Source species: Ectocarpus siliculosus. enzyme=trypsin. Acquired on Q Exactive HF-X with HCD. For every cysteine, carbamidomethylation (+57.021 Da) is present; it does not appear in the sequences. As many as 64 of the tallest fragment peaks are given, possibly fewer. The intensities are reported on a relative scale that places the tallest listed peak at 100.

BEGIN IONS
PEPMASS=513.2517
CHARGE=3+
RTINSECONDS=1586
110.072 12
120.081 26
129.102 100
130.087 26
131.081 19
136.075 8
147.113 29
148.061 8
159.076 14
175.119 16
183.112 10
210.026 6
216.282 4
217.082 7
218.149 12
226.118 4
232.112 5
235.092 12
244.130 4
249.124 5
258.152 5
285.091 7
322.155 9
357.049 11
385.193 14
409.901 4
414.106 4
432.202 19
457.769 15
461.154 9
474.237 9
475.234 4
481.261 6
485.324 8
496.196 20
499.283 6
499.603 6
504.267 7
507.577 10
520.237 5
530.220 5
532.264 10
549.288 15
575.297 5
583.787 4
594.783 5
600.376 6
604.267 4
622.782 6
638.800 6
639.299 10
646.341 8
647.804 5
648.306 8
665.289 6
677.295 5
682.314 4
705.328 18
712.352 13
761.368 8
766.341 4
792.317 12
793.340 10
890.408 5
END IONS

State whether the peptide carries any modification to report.
No.

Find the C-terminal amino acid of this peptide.
K = lysine.

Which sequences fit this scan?
KFEDKEDADELAK
ID confidence: 99%

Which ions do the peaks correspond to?
- imm F, 120.081
- y1-H2O, 129.102
- y1-NH3, 130.087
- y1, 147.113
- y2, 218.149
- precursor-NH3 3+, 507.577
- b4, 520.237
- y5, 575.297
- y11-H2O 2+, 622.782
- y6, 646.341
- y12 2+, 705.328
- y7, 761.368
- y8, 890.408

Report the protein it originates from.
ADP,ATP carrier protein (Esi_0067_0033, D7G5Q6), residues 617 to 629.